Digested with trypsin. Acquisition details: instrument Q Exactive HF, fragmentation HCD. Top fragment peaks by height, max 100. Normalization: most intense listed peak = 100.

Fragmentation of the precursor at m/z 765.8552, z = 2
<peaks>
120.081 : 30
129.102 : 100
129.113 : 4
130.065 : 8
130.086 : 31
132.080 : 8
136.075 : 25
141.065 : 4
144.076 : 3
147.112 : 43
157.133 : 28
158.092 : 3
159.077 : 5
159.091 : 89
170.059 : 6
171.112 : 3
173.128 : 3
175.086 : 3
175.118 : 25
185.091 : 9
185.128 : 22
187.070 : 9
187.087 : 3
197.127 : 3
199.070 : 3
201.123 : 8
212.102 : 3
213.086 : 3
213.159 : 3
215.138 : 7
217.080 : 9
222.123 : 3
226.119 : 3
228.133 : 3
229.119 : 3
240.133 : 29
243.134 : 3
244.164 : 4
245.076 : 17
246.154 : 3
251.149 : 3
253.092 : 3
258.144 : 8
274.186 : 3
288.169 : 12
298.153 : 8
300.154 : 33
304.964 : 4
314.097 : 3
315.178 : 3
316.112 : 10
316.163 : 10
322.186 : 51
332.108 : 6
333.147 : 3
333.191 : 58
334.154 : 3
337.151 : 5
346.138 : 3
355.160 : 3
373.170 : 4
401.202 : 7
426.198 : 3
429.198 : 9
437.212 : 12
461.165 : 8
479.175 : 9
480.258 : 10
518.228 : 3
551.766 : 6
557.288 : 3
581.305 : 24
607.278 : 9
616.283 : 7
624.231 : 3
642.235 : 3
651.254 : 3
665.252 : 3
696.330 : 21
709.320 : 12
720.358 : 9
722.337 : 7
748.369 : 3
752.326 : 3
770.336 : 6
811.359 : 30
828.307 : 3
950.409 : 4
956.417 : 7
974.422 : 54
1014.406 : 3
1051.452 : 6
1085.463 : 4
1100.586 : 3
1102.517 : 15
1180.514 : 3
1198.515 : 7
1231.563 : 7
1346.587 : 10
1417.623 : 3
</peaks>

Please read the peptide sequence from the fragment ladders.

The uncharged mass of the precursor at m/z 765.8552 (2+) is 1529.696 Da.

y series from the C-terminal end, starting value H2O + H+ (19.018):
y1 147.112: +128.094 = K
y2 333.191: +186.079 = W
y3 480.258: +147.067 = F
y4 581.305: +101.047 = T
y5 696.330: +115.025 = D
y6 811.359: +115.029 = a gap consistent with D
y7 974.422: +163.063 = Y
y8 1102.517: +128.095 = K
y9 1231.563: +129.046 = E
y10 1346.587: +115.024 = D
y11 1417.623: +71.036 = A
Delta mass, final y ion to intact peptide (MH+): 113.08 = L/I

b ladder (N-terminus first), start = proton (1.007):
b2 185.128: +184.121 = perhaps A + L/I (order unknown)
b3 300.154: +115.026 = D
b4 429.198: +129.044 = E
b5 557.288: +128.090 = K
b6 720.358: +163.070 = Y
b8 950.409: +230.051 = a gap consistent with D + D
b9 1051.452: +101.043 = T
b10 1198.515: +147.063 = F
Spacing between the final b ion and MH+ minus water: 314.18 = perhaps K + W (order unknown)

Combined: LADEKY<115.029>DTFWK. These steps give only the mass of each gap. Read L as L or I.

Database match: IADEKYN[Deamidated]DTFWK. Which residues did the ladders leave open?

The gap of 115.029 is N[Deamidated], calculated 115.027.
Peptide mass: 1529.704 Da (calculated).

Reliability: 99%
Annotated peaks: 120.081 = F immonium | 129.102 = y1-H2O | 130.086 = y1-NH3 | 136.075 = Y immonium | 147.112 = y1 | 157.133 = a2 | 159.077 = internal AD-CO | 159.091 = W immonium | 185.128 = b2 | 187.070 = internal AD | 199.070 = internal DT-H2O | 217.080 = internal DT | 240.133 = internal EK-H2O | 245.076 = internal DE | 258.144 = internal EK | 300.154 = b3 | 314.097 = internal N[Deamidated]DT-H2O | 315.178 = y2-H2O | 316.112 = internal ADE | 316.163 = y2-NH3 | 332.108 = internal N[Deamidated]DT | 333.191 = y2 | 334.154 = internal FW | 355.160 = internal DEK-H2O | 373.170 = internal DEK | 401.202 = a4 | 429.198 = b4 | 479.175 = internal N[Deamidated]DTF | 480.258 = y3 | 551.766 = y8^2 | 557.288 = b5 | 581.305 = y4 | 607.278 = y9-H2O^2 | 616.283 = y9^2 | 696.330 = y5 | 709.320 = y11^2 | 720.358 = b6 | 811.359 = y6 | 950.409 = b8 | 956.417 = y7-H2O | 974.422 = y7 | 1051.452 = b9 | 1102.517 = y8 | 1180.514 = b10-H2O | 1198.515 = b10 | 1231.563 = y9 | 1346.587 = y10 | 1417.623 = y11